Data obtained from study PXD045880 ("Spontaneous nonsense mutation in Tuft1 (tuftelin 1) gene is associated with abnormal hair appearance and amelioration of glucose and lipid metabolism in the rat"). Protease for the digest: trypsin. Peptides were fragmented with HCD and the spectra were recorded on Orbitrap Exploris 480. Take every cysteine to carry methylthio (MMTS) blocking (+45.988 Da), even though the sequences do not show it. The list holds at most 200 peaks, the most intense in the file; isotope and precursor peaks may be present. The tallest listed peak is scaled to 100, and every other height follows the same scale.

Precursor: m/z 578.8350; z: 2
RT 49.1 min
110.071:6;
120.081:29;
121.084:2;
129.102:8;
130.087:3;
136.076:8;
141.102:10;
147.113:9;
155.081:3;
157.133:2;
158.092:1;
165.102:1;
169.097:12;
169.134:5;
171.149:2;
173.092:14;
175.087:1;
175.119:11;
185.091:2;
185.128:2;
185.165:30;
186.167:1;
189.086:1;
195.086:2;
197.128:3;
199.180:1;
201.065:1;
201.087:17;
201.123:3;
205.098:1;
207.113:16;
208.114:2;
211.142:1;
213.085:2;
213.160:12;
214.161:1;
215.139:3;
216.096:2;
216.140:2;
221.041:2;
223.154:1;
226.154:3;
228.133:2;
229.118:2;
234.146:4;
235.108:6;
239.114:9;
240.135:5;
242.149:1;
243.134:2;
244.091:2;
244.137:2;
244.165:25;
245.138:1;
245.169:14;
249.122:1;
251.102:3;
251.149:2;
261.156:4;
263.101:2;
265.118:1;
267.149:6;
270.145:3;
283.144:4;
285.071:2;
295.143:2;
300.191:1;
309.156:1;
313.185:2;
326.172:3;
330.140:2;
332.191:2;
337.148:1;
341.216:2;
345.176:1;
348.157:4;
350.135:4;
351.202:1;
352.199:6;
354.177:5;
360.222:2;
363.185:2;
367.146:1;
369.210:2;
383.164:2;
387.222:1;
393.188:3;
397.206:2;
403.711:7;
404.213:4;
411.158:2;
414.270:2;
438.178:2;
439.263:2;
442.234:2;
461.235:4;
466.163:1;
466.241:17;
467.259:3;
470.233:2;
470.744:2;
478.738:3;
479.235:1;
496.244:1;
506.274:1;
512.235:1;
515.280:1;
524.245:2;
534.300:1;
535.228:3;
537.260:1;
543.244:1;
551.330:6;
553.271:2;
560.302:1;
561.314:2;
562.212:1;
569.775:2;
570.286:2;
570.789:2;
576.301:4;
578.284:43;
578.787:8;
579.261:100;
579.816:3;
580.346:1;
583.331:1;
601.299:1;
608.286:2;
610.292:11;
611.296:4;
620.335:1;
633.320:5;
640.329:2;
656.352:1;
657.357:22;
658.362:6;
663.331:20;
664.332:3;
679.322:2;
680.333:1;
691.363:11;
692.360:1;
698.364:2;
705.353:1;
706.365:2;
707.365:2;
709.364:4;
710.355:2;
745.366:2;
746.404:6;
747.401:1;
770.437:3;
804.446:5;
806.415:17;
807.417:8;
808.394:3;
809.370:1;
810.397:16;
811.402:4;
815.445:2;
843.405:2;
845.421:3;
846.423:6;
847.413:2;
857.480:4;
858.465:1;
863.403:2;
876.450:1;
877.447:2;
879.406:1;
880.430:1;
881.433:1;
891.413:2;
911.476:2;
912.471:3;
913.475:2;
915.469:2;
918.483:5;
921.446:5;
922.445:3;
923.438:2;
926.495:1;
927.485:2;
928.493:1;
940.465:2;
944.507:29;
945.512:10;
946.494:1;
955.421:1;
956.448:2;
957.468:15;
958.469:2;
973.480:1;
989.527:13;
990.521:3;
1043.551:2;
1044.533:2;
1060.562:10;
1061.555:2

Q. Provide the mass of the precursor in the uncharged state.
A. Result 1155.655 Da; calc: (m/z − 1.00728) × 2.

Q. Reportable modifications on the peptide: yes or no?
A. No reportable modification.

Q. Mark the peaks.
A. 147.113 -> y1 +K, 261.156 -> y2 +N, 332.191 -> y3 +A, 461.235 -> y4 +E, 560.302 -> y5 +V, 657.357 -> y6 +P, 770.437 -> y7 +L, 857.480 -> y8 +S, 944.507 -> y9 +S, 213.160 -> b2 +LV, 300.191 -> b3 +S, 387.222 -> b4 +S, 129.102 -> y1-H2O, 130.087 -> y1-NH3, 640.329 -> y6-NH3, 926.495 -> y9-H2O, 927.485 -> y9-NH3, 369.210 -> b4-H2O, 185.165 -> a2, 326.172 -> internal-PVE, 397.206 -> internal-PVEA, 186.167 -> a2 M+1, 214.161 -> b2 M+1, 658.362 -> y6 M+1, 928.493 -> y9-NH3 M+1, 945.512 -> y9 M+1

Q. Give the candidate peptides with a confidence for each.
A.
1. LVSSLPVEANK, probability 0.99

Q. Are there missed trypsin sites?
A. No, none.